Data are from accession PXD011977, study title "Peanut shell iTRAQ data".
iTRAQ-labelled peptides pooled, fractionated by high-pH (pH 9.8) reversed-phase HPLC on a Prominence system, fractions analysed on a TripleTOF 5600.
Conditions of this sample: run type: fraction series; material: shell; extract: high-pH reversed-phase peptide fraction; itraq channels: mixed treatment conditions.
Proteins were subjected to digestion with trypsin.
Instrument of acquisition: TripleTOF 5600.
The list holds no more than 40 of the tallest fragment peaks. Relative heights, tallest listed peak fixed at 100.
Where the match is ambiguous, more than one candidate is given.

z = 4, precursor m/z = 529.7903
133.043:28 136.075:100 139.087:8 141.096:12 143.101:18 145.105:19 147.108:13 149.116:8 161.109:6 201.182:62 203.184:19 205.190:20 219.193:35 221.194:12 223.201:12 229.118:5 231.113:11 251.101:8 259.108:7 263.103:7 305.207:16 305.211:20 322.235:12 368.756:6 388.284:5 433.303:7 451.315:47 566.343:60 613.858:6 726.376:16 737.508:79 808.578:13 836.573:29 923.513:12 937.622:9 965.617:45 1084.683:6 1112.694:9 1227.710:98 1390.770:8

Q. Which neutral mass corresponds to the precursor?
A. Mass (neutral) 2115.132 Da, computed as (m/z − 1.00728) × 4.

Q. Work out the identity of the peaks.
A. {"133.043": "immonium C(cam)", "136.075": "immonium Y", "229.118": "internal VE", "263.103": "internal FD", "305.211": "tag ion", "433.303": "y1-H2O", "451.315": "y1", "566.343": "y2", "726.376": "y3", "737.508": "b1", "808.578": "a2", "836.573": "b2", "937.622": "a3", "965.617": "b3", "1084.683": "a4", "1112.694": "b4", "1227.710": "b5", "1390.770": "b6"}

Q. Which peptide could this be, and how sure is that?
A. [+304.2054]-K[+304.2054]VEFDYC[+57.0215]DK[+304.2054]
Estimated probability: 99%

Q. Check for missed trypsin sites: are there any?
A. Missed sites: 1, after K1.

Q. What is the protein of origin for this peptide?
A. MD-2-related lipid-recognition domain-containing protein (Ahy_B03g067213, A0A445A645), residues 25 to 33.

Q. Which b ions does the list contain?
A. b1, b2, b3, b4, b5 and b6.